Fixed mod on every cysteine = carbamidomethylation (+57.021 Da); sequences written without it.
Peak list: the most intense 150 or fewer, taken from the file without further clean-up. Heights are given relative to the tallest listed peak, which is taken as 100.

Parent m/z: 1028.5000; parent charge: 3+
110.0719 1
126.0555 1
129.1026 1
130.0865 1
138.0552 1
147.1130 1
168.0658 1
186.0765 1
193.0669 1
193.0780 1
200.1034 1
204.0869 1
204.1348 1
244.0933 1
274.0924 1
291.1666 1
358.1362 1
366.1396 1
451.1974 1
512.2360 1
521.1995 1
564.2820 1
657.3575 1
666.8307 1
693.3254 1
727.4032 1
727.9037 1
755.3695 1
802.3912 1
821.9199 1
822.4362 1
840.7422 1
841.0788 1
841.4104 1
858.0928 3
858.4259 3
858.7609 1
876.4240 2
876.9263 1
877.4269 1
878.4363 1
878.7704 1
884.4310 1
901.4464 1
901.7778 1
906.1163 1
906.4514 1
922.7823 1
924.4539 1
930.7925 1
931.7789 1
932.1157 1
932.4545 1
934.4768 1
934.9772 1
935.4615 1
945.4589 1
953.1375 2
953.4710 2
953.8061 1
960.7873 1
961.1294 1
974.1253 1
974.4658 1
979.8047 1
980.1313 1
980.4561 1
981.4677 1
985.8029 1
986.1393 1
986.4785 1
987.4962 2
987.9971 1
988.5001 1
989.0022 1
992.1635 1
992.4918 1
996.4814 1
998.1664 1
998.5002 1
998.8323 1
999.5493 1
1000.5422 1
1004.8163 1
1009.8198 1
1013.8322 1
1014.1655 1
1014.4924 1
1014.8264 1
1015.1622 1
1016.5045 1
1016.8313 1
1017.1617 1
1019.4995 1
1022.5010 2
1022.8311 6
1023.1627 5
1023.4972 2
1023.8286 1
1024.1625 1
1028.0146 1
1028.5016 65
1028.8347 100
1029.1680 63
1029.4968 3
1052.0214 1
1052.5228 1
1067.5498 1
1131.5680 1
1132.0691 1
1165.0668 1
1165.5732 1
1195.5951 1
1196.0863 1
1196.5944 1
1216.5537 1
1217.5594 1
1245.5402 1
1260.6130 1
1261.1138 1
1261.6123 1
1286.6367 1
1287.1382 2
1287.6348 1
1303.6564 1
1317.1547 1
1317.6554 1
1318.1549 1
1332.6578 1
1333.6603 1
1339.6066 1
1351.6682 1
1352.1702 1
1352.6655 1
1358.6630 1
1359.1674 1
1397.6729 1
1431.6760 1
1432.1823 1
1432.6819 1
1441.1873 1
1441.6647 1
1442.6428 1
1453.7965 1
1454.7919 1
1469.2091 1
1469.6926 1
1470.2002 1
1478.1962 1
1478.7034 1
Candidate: PEGIDSRPETLHPGRPQPPAEEELCSGK
Certainty: firm, 99%
Modified residues: only the fixed ones
Formula: C130H207N39O46S
Error: +0.1 ppm
Intensity explained: 85%
Species: Homo sapiens
Peak assignments:
| m/z | ion |
|---|---|
| 110.0719 | Imm-H |
| 129.1026 | y1-H2O |
| 130.0865 | y1-NH3 |
| 147.1130 | y1 |
| 204.1348 | y2 |
| 291.1666 | y3 |
| 451.1974 | y4 |
| 512.2360 | b5 |
| 564.2820 | y5 |
| 666.8307 | b12^2 |
| 693.3254 | y6 |
| 755.3695 | b7 |
| 821.9199 | b15^2 |
| 876.4240 | y16^2 |
| 876.9263 | y16^2 isotope |
| 877.4269 | y16^2 2nd isotope |
| 934.4768 | b17^2 |
| 934.9772 | b17^2 isotope |
| 953.1375 | y26^3 |
| 953.4710 | a9 |
| 981.4677 | b9 |
| 1022.5010 | parent-H2O^3 |
| 1022.8311 | parent-NH3^3 |
| 1023.1627 | parent-NH3^3 isotope |
| 1023.4972 | parent-NH3^3 2nd isotope |
| 1023.8286 | parent-NH3^3 3rd isotope |
| 1028.5016 | parent^3 |
| 1028.8347 | parent^3 isotope |
| 1029.1680 | parent^3 2nd isotope |
| 1029.4968 | parent^3 3rd isotope |
| 1052.0214 | y19^2 |
| 1052.5228 | y19^2 isotope |
| 1131.5680 | b21^2 |
| 1132.0691 | b21^2 isotope |
| 1165.0668 | y21^2 |
| 1165.5732 | y21^2 isotope |
| 1195.5951 | b11 |
| 1216.5537 | y11 |
| 1217.5594 | y11 isotope |
| 1260.6130 | b23^2 |
| 1261.1138 | b23^2 isotope |
| 1261.6123 | b23^2 2nd isotope |
| 1286.6367 | y23^2 |
| 1287.1382 | y23^2 isotope |
| 1287.6348 | y23^2 2nd isotope |
| 1317.1547 | b24^2 |
| 1317.6554 | b24^2 isotope |
| 1318.1549 | b24^2 2nd isotope |
| 1332.6578 | b12 |
| 1333.6603 | b12 isotope |
| 1431.6760 | b26-H2O^2 |
| 1432.1823 | b26-H2O^2 isotope |
| 1432.6819 | b26-H2O^2 2nd isotope |
| 1441.6647 | y13 |
| 1469.2091 | b27^2 |
| 1469.6926 | b14-NH3 |

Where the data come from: This sample is of Homo sapiens origin. Sample conditions: material: blood plasma. The sample was digested using trypsin. Fragmentation by HCD.